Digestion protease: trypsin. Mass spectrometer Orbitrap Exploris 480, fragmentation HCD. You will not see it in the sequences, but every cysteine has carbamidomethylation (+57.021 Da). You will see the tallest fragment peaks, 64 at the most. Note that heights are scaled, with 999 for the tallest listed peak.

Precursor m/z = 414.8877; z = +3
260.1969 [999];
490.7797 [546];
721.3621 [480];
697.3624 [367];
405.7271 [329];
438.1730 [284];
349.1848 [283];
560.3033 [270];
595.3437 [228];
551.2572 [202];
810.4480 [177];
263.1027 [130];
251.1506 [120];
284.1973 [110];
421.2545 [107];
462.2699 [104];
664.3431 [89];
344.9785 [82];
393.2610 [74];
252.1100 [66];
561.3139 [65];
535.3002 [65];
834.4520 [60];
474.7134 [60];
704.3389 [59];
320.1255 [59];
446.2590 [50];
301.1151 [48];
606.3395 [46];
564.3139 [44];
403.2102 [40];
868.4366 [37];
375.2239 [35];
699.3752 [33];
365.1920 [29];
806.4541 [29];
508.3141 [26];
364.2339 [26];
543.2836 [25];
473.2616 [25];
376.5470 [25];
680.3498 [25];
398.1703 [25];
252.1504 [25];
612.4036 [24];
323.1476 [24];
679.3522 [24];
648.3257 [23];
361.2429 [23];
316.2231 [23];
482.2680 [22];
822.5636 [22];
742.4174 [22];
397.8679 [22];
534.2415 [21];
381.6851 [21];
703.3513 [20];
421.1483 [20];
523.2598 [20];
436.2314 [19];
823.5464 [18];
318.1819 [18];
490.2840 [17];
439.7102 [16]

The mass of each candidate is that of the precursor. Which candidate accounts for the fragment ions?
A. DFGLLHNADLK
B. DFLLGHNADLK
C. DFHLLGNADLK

Choose A, DFGLLHNADLK. Matching b and y ions: 14 for A, 10 for B and 8 for C.

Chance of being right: 99%
Fragment ions: 251.1506 int(LH); 252.1100 int(HN); 260.1969 y2; 263.1027 b2; 284.1973 int(GLL); 301.1151 int(NAD); 318.1819 int(FGL); 320.1255 b3; 323.1476 int(HNA); 349.1848 y6++; 364.2339 int(LLH); 365.1920 int(LHN); 375.2239 y3; 376.5470 y10+++; 405.7271 y7++; 421.2545 int(GLLH); 436.2314 int(LHNA); 438.1730 int(HNAD); 446.2590 y4; 462.2699 y8++; 482.2680 y9-NH3++; 490.7797 y9++; 560.3033 y5; 564.3139 y10++; 679.3522 y6-H2O; 697.3624 y6; 810.4480 y7; 868.4366 b8